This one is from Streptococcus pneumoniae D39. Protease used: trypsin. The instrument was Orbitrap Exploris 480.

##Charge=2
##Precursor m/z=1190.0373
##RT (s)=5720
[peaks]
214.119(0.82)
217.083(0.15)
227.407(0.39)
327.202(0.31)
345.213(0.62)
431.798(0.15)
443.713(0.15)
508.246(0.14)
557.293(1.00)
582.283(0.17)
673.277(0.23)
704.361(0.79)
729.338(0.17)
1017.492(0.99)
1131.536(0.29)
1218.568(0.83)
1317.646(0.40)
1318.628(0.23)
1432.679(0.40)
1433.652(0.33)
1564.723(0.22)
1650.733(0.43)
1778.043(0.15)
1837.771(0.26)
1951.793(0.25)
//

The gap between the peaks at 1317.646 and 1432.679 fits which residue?
Delta = 115.033; match: aspartate (D) (residue mass 115.027).

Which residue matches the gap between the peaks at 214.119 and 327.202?
A difference of 113.083 is observed; it matches leucine or isoleucine (L/I), residue mass 113.084.

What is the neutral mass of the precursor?
Subtract 1.00728 from the m/z and multiply the result by 2: 2378.060 Da.

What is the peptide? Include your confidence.
VNLTDGESMDVSNPSEFPDPTK (very high, 99%)

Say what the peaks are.
y5 (557.293), y9 (1017.492), y11 (1218.568), b2 (214.119), y6 (704.361), y3 (345.213), y15 (1650.733), y13 (1432.679), y12 (1317.646), b3 (327.202), y10 (1131.536), y18 (1951.793), b6-H2O (582.283), b7 (729.338), TD internal (217.083)

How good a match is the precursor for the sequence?
Since the calculated m/z is 1190.0365, the error works out to +0.7 ppm.

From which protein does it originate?
Elongation factor 4 (lepA, Q04KB7), residues 383 to 404.